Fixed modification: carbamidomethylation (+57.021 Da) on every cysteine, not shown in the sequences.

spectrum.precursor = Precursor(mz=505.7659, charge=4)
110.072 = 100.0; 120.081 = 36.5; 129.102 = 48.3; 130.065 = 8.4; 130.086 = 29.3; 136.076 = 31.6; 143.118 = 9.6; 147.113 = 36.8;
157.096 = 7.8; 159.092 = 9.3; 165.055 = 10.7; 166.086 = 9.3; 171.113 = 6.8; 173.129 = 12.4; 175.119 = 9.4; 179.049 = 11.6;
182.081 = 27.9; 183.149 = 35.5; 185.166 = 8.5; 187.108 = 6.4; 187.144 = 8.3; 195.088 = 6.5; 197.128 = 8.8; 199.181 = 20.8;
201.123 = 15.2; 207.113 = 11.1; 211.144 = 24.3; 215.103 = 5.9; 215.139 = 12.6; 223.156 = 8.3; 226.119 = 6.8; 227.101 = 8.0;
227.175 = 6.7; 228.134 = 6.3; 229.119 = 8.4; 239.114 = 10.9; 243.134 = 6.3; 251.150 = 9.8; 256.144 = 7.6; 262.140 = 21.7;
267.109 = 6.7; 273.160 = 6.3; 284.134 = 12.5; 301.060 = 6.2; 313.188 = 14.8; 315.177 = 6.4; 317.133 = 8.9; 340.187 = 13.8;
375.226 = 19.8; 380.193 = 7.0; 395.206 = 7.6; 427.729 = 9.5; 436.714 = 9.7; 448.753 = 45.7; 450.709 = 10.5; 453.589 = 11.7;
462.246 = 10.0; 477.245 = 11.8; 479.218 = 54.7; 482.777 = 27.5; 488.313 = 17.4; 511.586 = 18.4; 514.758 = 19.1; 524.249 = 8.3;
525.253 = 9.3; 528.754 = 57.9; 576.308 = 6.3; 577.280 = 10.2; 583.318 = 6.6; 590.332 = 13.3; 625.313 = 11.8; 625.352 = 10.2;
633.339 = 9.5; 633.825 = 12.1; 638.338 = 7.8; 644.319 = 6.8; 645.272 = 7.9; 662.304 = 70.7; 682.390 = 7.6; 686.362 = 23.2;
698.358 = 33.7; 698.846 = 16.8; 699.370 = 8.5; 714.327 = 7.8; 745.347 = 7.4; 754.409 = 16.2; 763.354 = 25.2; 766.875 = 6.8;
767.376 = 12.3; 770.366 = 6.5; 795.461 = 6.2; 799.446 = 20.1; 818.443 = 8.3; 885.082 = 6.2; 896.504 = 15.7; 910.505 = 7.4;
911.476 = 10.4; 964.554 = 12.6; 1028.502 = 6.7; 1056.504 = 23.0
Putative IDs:
1. RFGWDTHGVPIEHIIDK, probability 0.99
Modifications: none
Molecular formula: C93H138N26O25
Calculated mass: 2019.0326 Da
Share of listed intensity explained: 63%
Bonds covered: 12 of 16
Source protein: Isoleucine--tRNA ligase, cytoplasmic (ILS1, P09436)
Residues: 81-97
Taxon: Saccharomyces cerevisiae
Stretches of unproven order: R1-D5
Peak assignments: 110.072 [imm(H)], 120.081 [imm(F)], 129.102 [y1-H2O+], 130.086 [y1-NH3+], 147.113 [y1+], 157.096 [int GV], 159.092 [imm(W)], 183.149 [int PI-CO], 195.088 [int HG], 197.128 [int VP], 199.181 [int II-CO], 201.123 [int ID-CO], 211.144 [int PI], 215.139 [int IE-CO], 223.156 [int HI-CO], 227.175 [int II], 229.119 [int ID], 239.114 [int TH], 243.134 [int IE], 251.150 [int HI], 262.140 [y2+], 267.109 [int EH], 313.188 [y5++], 340.187 [int PIE], 375.226 [y3+], 380.193 [int IEH], 395.206 [int THGV], 450.709 [b7++], 453.589 [y12+++], 477.245 [int PIEH], 479.218 [b8++], 482.777 [y8++], 488.313 [y4+], 511.586 [b13+++], 528.754 [b9++], 577.280 [b10++], 590.332 [int PIEHI], 625.313 [b16+++], 633.825 [b11++], 645.272 [b5-NH3+], 662.304 [b5+], 745.347 [b6-H2O+], 754.409 [y6+], 763.354 [b6+], 766.875 [b13++], 767.376 [b13++ isotope], 964.554 [y8+], 1028.502 [a9+], 1056.504 [b9+]

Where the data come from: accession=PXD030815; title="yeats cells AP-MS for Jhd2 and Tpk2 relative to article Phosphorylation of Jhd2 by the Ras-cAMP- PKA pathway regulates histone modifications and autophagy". The sample was sourced from Saccharomyces cerevisiae. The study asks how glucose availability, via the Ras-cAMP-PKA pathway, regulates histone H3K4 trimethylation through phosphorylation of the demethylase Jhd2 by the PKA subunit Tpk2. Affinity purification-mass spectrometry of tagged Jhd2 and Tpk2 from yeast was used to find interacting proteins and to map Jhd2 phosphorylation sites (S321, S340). Experimental condition: material: affinity-purified protein complexes from cell lysate; medium: YPD rich medium; time: grown to OD600 1.0; extract: anti-FLAG or IgG bead affinity purification, on-bead trypsin digest. Protease for the digest: trypsin. Note that the data were acquired on Q Exactive HF with HCD fragmentation.